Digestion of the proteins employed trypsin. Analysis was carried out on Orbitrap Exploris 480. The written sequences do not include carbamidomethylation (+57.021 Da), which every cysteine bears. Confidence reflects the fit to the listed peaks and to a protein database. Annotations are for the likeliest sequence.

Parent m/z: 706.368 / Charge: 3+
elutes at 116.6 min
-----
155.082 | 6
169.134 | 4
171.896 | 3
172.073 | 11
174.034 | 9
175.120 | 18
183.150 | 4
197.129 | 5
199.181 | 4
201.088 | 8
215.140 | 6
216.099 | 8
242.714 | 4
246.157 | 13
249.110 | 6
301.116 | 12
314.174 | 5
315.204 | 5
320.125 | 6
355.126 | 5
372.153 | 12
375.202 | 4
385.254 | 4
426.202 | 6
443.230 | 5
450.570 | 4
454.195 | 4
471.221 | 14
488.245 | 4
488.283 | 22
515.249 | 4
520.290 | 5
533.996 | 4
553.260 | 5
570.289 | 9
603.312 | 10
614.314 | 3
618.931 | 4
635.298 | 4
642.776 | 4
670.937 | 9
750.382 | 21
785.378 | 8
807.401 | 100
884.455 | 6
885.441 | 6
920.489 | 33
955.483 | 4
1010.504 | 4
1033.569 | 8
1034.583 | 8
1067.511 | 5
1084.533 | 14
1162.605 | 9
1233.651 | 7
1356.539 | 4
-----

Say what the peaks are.
175.120 -> y1+ +R | 246.157 -> y2+ +A | 375.202 -> y3+ +E | 488.283 -> y4+ +L | 603.312 -> y5+ +D | 750.382 -> y6+ +F | 807.401 -> y7+ +G | 920.489 -> y8+ +L | 1033.569 -> y9+ +L | 1162.605 -> y10+ +E | 1233.651 -> y11+ +A | 172.073 -> b2+ +NG | 301.116 -> b3+ +E | 372.153 -> b4+ +A | 471.221 -> b5+ +V | 570.289 -> b6+ +V | 785.378 -> b8+ +SQ | 884.455 -> b9+ +V | 955.483 -> b10+ +A | 1084.533 -> b11+ +E | 355.126 -> b4-NH3+ | 454.195 -> b5-NH3+ | 553.260 -> b6-NH3+ | 1067.511 -> b11-NH3+ | 443.230 -> a5+ | 201.088 -> internal EA | 216.099 -> internal SQ | 314.174 -> internal AEL | 320.125 -> internal GFD

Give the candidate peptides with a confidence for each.
NGEAVVSQVAELLGFDLEAR (99%)

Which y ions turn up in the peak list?
y1, y2, y3, y4, y5, y6, y7, y8, y9, y10 and y11.

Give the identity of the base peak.
The peak at m/z 807.401 is assigned to y7+, which represents the last 7 residues (GFDLEAR), charge 1+.

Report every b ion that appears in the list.
b2, b3, b4, b5, b6, b8, b9, b10 and b11.